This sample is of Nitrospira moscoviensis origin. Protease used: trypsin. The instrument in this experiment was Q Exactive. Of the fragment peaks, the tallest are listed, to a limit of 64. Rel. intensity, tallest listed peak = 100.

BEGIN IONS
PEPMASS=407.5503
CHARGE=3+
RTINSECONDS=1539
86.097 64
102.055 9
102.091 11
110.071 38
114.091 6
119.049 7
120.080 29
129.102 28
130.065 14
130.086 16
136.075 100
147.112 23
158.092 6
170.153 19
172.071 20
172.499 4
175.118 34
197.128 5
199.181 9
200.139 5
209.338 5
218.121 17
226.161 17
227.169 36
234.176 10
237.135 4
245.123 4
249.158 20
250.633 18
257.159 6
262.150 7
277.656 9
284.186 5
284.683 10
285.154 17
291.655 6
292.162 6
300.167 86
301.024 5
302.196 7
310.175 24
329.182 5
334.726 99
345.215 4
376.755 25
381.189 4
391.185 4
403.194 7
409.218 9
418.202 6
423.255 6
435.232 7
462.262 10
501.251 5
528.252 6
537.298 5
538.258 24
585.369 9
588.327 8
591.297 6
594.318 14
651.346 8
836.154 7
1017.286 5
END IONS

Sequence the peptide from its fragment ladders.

The precursor has m/z 407.5503 and charge 3+, which gives a neutral mass of 1219.629 Da.

y ladder from the C-terminus, baseline water + proton = 19.018:
y1 147.112: +128.094 = K
y2 310.175: +163.063 = Y
y3 423.255: +113.080 = L/I
y4 537.298: +114.043 = N
y5 594.318: +57.020 = G
Difference between MH+ and the last y ion: 626.32 = unidentified residues

Starting from a proton (1.007), the b series reads from the N-terminus:
b? 381.189: +380.182 = unidentified residues
b? 528.252: +147.063 = F

Given the precursor mass, the b ion at 528.252 and the y ion at 594.318 break bonds that are 99.07 apart: V

These steps get as far as <gap 380.182>FVGNLYK, leaving the gaps open. Each L may be isoleucine.

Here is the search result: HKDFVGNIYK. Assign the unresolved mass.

- HKD: calculated 380.181, observed 380.182
Its calculated mass is 1219.635 Da, and the precursor gives 1219.629.

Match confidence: secure, 99%
Labelled peaks: 86.097 = imm. L/I | 110.071 = imm. H | 120.080 = imm. F | 129.102 = y1-H2O | 130.086 = y1-NH3 | 136.075 = imm. Y | 147.112 = y1 | 285.154 = int GNI | 292.162 = y2-H2O | 310.175 = y2 | 381.189 = b3 | 391.185 = b7-NH3++ | 418.202 = int FVGN | 423.255 = y3 | 528.252 = b4 | 537.298 = y4 | 594.318 = y5